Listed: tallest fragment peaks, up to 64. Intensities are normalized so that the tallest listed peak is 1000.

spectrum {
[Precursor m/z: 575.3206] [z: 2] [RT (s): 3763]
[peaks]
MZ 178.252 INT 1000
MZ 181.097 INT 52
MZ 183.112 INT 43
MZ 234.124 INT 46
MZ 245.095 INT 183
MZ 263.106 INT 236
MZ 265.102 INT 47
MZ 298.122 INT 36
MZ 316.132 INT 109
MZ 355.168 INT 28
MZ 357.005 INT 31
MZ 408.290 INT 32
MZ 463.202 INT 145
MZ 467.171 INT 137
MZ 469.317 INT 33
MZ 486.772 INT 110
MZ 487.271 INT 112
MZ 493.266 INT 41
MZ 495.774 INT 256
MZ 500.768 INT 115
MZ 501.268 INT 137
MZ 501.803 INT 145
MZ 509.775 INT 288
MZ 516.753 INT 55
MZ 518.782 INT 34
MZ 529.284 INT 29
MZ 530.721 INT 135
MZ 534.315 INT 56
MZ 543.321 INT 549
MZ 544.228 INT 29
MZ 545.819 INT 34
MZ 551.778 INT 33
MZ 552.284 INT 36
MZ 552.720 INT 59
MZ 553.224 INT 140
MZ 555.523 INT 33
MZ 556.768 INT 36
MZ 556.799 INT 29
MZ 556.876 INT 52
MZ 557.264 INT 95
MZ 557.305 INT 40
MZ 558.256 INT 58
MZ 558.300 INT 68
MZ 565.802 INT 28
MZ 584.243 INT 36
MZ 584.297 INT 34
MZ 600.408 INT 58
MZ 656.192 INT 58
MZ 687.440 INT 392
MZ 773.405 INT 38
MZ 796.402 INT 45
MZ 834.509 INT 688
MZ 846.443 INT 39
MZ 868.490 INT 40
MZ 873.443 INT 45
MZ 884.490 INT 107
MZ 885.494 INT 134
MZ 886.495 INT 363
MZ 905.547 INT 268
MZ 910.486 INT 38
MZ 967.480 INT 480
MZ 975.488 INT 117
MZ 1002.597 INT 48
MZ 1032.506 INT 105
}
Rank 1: M[Oxidation]PAFSKIGGIL (99%)
Elemental formula: C53H88N12O14S | Calculated monoisotopic mass: 1148.6264 Da | Mass error: +0.2 ppm | Share of listed intensity explained: 40% | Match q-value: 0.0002 | Protein: Ras GTPase-activating-like protein IQGAP1 (IQGAP1, P46940) | Position in protein: 196-206 | Measured neutral mass: 1148.627 Da | Order taken from the database: K6-I10
Fragment assignments: 834.51 (y(8)) | 543.32 (prec-64^2) | 687.44 (y(7)) | 509.78 (b(10)^2) | 905.55 (y(9)) | 245.10 (b(2)) | 501.80 (y(10)^2) | 463.20 (b(4)) | 501.27 (b(10)-18^2+i) | 500.77 (b(10)-18^2) | 316.13 (b(3)) | 600.41 (y(6)) | 181.10 (b(2)-64) | 1002.60 (y(10)) | 773.41 (b(7)-18) | 298.12 (b(3)-18)

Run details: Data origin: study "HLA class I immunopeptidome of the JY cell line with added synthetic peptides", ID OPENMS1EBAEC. The origin of the sample is Homo sapiens. The peptides went into the measurement without being digested by a protease. Fragmentation by CID.